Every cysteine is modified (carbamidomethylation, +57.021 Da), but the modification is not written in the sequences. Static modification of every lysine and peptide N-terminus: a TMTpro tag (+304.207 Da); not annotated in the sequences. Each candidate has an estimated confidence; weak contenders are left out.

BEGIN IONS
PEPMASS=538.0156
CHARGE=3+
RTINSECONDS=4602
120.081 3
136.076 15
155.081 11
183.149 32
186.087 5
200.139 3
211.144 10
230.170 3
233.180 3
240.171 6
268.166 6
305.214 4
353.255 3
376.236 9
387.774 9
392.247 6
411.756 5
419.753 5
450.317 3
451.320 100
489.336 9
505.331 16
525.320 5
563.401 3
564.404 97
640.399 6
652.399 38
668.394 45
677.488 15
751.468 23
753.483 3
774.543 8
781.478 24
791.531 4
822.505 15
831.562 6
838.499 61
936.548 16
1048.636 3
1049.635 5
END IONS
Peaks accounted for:
451.32,y1
564.40,y2
677.49,y3
774.54,y4
387.77,y4++
831.56,y5
392.25,b1
505.33,b2
668.39,b3
781.48,b4
838.50,b5
1048.64,b7
640.40,a3
753.48,a4
155.08,int GP
183.15,int PI-CO
211.14,int PI
268.17,int LGP
136.08,Y immonium
305.21,cleaved tag
ID: SLYLGPILK, 99%
Modified residues: only the fixed ones; Elemental formula: C65[13C]14H132N12[15N]4O18; Calculated mass: 1611.0257 Da; Precursor error: -0.4 ppm; Bond coverage: 8 of 8; Neutral mass: 1611.025 Da; Peptide ends: one end was not made by the enzyme

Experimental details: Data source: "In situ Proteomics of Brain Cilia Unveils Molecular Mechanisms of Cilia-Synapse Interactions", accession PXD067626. The material is from Mus musculus. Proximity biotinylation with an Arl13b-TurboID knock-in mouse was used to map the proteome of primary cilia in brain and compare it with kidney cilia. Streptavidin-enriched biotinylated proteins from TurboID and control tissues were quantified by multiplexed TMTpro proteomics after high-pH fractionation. The sample: extract: streptavidin-enriched biotinylated proteins; fraction: fraction 11. Proteolysis was carried out with trypsin. Ions fragmented via HCD.